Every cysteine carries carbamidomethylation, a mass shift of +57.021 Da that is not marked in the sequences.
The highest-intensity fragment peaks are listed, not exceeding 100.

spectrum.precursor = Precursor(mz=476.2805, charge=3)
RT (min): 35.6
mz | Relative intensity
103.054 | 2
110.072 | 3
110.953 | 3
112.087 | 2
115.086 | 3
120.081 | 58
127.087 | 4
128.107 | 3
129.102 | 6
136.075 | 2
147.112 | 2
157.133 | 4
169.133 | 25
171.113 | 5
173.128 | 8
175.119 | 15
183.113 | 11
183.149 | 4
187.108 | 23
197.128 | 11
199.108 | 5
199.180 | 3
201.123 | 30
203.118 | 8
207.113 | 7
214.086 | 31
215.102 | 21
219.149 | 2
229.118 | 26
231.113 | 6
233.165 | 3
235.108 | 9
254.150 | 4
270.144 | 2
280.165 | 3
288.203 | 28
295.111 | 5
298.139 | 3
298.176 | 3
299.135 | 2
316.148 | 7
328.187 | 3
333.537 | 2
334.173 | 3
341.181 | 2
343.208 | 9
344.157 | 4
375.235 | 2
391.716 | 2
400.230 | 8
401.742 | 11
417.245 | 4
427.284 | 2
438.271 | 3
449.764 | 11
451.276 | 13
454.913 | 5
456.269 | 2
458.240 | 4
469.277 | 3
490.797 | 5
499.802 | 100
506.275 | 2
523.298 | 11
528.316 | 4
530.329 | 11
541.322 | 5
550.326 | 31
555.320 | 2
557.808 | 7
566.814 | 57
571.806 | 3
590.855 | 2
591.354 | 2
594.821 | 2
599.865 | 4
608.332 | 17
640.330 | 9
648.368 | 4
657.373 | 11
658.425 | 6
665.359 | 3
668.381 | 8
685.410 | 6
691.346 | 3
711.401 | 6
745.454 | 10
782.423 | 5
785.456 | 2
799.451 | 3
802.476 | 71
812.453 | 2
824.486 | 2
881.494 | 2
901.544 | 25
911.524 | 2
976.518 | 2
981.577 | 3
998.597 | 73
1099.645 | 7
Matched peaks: y1 175.119, y2 288.203, y3 417.245, y4 530.329, y5 658.425, y6 745.454, y7 802.476, y7++ 401.742, y8 901.544, y8++ 451.276, y9 998.597, y9++ 499.802, y10 1099.645, y10++ 550.326, y11++ 599.865, y12++ 657.373, b2 229.118, b3 328.187, y7-NH3 785.456, y9-NH3 981.577, y9-H2O++ 490.797, y10-H2O++ 541.322, y11-H2O++ 590.855, y12-H2O++ 648.368, a2 201.123, internal-PV-CO 169.133, internal-TP-CO 171.113, internal-DV-CO 187.108, internal-PV 197.128, internal-TP 199.108, internal-DV 215.102, internal-PVG 254.150, internal-VTP-H2O 280.165, internal-DVT-H2O 298.139, internal-VTP 298.176, internal-DVT 316.148, internal-PVGS 341.181, internal-PVGSK 469.277, R-NH3 immonium 112.087, y11-H2O++ isotope 591.354
Sequence: IDVTPVGSKLEIR
How sure: 99%
Modified residues: none | Monoisotopic mass: 1425.8191 Da | Intensity explained: 60% | Bonds covered: 12 of 12 | Neutral mass: 1425.820 Da | Order not shown by the fragments: none

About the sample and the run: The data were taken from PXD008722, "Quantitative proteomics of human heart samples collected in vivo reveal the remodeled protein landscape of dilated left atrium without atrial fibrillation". In terms of species, the sample is from Homo sapiens. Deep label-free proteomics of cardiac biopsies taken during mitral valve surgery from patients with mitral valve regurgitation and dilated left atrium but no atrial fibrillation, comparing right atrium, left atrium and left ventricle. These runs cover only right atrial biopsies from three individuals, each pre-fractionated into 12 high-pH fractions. Conditions of this sample: material: right atrium biopsy; clinical group: mitral valve regurgitation; fraction: 6. Digestion protease: trypsin. Mass spectrometer: Q Exactive. Fragmentation method: HCD.